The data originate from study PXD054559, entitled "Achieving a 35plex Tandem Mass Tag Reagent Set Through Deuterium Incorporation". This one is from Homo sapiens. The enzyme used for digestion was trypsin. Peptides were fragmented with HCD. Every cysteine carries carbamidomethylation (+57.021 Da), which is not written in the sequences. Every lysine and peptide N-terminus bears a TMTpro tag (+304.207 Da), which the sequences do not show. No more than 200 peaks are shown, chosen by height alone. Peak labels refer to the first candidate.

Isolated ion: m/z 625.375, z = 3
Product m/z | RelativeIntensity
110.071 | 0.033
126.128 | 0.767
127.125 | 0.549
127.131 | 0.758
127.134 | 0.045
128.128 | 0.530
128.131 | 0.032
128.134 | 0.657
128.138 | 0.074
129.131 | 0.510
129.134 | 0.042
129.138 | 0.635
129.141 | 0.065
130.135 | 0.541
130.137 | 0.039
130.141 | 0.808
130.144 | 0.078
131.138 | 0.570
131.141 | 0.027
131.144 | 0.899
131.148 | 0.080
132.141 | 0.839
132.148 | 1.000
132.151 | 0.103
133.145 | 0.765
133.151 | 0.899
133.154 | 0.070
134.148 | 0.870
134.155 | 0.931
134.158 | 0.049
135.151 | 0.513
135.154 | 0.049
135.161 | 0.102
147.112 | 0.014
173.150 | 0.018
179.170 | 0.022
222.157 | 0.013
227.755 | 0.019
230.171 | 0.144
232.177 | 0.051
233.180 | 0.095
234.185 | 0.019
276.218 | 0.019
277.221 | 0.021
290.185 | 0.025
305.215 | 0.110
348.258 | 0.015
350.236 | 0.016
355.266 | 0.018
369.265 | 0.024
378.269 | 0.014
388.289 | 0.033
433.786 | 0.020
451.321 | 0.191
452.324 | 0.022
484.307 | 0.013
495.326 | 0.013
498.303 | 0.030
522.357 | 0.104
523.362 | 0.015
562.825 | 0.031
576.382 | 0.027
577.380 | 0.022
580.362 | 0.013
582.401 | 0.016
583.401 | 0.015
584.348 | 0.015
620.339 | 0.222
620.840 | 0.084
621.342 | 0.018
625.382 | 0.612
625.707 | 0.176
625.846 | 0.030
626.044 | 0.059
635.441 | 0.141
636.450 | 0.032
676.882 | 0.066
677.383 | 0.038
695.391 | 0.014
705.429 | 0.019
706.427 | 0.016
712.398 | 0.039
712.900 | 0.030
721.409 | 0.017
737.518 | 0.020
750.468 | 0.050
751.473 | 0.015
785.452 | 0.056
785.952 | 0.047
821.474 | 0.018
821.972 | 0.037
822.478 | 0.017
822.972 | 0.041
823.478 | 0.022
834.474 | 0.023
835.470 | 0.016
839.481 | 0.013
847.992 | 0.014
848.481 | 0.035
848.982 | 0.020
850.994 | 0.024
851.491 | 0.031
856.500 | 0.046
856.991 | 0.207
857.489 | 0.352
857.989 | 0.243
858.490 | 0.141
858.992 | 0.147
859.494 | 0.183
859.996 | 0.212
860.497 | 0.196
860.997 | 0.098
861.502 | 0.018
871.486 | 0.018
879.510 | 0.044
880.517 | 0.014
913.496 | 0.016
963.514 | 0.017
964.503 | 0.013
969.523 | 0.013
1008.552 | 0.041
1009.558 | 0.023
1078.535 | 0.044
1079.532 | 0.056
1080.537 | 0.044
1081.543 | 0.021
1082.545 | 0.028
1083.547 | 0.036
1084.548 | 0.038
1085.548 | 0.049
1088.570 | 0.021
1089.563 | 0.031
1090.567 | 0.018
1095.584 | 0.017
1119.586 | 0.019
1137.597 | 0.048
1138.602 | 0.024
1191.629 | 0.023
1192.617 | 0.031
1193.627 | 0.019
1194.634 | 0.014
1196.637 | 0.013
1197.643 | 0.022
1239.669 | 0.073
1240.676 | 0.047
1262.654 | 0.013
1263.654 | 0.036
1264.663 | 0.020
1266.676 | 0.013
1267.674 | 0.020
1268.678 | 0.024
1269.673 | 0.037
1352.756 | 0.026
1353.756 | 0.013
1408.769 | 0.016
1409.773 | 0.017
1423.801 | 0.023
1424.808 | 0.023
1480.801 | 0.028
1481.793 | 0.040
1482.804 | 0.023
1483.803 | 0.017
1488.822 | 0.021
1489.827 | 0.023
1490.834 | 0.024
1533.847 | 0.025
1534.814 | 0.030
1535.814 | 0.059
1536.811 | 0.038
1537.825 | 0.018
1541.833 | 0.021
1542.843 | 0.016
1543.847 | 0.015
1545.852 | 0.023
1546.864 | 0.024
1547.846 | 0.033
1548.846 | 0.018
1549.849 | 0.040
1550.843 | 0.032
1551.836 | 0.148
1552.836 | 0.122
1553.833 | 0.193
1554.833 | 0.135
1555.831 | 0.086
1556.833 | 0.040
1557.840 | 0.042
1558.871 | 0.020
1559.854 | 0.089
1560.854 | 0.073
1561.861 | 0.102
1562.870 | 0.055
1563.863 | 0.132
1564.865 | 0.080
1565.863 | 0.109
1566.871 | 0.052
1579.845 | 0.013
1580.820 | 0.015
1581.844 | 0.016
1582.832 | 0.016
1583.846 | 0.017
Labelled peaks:
* 126.13 = reporter
* 127.13 = reporter
* 127.13 = reporter
* 127.13 = reporter
* 128.13 = reporter
* 128.13 = reporter
* 128.13 = reporter
* 128.14 = reporter
* 129.13 = reporter
* 129.13 = reporter
* 129.14 = reporter
* 129.14 = reporter
* 130.14 = reporter
* 130.14 = reporter
* 130.14 = reporter
* 130.14 = reporter
* 131.14 = reporter
* 131.14 = reporter
* 131.14 = reporter
* 131.15 = reporter
* 132.14 = reporter
* 132.15 = reporter
* 132.15 = reporter
* 133.15 = reporter
* 133.15 = reporter
* 133.15 = reporter
* 134.15 = reporter
* 134.16 = reporter
* 134.16 = reporter
* 135.15 = reporter
* 135.15 = reporter
* 135.16 = reporter
* 305.22 = cleaved tag
* 369.27 = b1++
* 433.79 = b2++
* 451.32 = y1
* 452.32 = y1 iso1
* 498.30 = b3++
* 522.36 = y2
* 523.36 = y2 iso1
* 562.83 = b4++
* 620.34 = b5++
* 620.84 = b5++ iso1
* 621.34 = b5++ iso2
* 635.44 = y3
* 636.45 = y3 iso1
* 676.88 = b6++
* 677.38 = b6++ iso1
* 712.40 = b7++
* 712.90 = b7++ iso1
* 737.52 = b1
* 750.47 = y4
* 751.47 = y4 iso1
* 879.51 = y5
* 880.52 = y5 iso1
* 1008.55 = y6
* 1009.56 = y6 iso1
* 1119.59 = y7-H2O
* 1137.60 = y7
* 1138.60 = y7 iso1
* 1239.67 = b5
* 1240.68 = b5 iso1
* 1352.76 = b6
* 1353.76 = b6 iso1
* 1423.80 = b7
* 1424.81 = b7 iso1
Candidate sequences:
1) KEEEDLAK (prob. 99%)
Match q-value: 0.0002
Protein: Signal transducing adapter molecule 1 (STAM, Q92783)
Residues: 171-178
Species: Homo sapiens
Order not fixed by the main ion series: none